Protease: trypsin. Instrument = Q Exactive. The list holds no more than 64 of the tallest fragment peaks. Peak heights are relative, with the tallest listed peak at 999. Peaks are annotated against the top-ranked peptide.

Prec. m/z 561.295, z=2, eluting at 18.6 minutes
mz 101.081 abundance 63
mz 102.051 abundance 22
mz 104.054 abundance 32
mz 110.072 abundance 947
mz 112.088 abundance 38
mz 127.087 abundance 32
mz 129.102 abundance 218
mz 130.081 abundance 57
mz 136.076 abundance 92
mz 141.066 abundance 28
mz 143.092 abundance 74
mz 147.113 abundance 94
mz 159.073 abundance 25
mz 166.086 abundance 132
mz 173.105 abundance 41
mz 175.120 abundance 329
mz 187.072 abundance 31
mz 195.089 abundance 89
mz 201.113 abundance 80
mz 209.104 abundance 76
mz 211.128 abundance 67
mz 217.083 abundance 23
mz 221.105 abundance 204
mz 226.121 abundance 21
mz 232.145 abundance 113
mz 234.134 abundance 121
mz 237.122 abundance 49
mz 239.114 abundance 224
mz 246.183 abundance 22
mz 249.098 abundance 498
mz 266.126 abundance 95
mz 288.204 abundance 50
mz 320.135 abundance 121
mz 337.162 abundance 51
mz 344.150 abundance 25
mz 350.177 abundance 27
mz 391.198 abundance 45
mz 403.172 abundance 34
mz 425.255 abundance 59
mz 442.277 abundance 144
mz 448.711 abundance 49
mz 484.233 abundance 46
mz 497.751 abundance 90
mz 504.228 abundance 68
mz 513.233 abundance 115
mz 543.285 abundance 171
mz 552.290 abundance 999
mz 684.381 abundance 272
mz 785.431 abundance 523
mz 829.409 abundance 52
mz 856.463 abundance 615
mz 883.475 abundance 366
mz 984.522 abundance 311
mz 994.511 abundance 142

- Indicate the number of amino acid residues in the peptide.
  Its length is 11 residues.

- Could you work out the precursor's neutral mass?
  1120.575 Da, the result of (m/z minus 1.00728) times 2.

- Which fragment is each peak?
  y1+ +R 175.120, y4+ +PIG 442.277, y7+ +GGQ 684.381, y8+ +T 785.431, y9+ +A 856.463, b2+ +QH 266.126, b3+ +A 337.162, y4-NH3+ 425.255, b2-NH3+ 249.098, b3-NH3+ 320.135, b5-H2O++ 239.114, p-H2O++ 552.290, internal HA 209.104, internal QP 226.121, immonium H 110.072, immonium R-NH3 112.088

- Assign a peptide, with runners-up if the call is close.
  QHATGGQPIGR
ID confidence: near certain
Competing matches: n/a

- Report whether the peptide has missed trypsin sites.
  No missed cleavages.

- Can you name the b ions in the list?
  b2 and b3.

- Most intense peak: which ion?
  The peak at m/z 552.290 comes from p-H2O++, that is, the whole peptide after loss of water.